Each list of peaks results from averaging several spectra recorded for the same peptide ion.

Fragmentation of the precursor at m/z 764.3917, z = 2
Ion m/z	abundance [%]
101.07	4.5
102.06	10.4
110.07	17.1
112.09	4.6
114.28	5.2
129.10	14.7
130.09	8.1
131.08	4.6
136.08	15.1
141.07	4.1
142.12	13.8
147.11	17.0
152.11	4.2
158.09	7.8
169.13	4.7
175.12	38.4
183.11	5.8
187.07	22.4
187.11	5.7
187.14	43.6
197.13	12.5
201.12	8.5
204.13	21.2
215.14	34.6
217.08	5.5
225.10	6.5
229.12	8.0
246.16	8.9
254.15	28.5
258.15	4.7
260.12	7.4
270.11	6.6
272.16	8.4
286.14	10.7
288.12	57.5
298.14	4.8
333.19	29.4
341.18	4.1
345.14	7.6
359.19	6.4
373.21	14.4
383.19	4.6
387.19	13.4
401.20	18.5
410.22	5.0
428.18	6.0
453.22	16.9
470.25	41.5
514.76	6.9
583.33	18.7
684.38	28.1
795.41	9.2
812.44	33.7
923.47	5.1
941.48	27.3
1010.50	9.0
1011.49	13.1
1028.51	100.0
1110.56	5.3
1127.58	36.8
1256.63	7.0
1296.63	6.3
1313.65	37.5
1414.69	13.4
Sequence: ITGEVSEQTIHSAR (0.99)
Modified residues: none
Molecular formula: C63H106N20O24
Intensity explained: 84%
Backbone bonds with an ion: 13 of 13
Source protein: GTP cyclohydrolase 1 type 2 homolog (ybgI, P0AFP6)
Organism: Escherichia coli
Assignments: 101.07 imm. Q, 102.06 imm. E, 110.07 imm. H, 112.09 imm. R-17, 158.09 y1-17, 175.12 y1, 187.07 int GE, 187.11 int VS, 187.14 a2, 197.13 b2-18, 201.12 int EV-28, 215.14 b2, 217.08 int SE, 225.10 int HS, 229.12 int EV, 246.16 y2, 254.15 b3-18, 270.11 int TGE-18, 272.16 b3, 286.14 int GEV, 288.12 int TGE, 333.19 y3, 345.14 int SEQ, 373.21 a4, 383.19 b4-18, 387.19 int TGEV, 401.20 b4, 453.22 y4-17, 470.25 y4, 514.76 y9^2+, 583.33 y5, 684.38 y6, 795.41 y7-17, 812.44 y7, 923.47 y8-18, 941.48 y8, 1010.50 y9-18, 1011.49 y9-17, 1028.51 y9, 1110.56 y10-17, 1127.58 y10, 1256.63 y11, 1313.65 y12, 1414.69 y13

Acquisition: Sample source (organism): Escherichia coli. Fragmentation: HCD.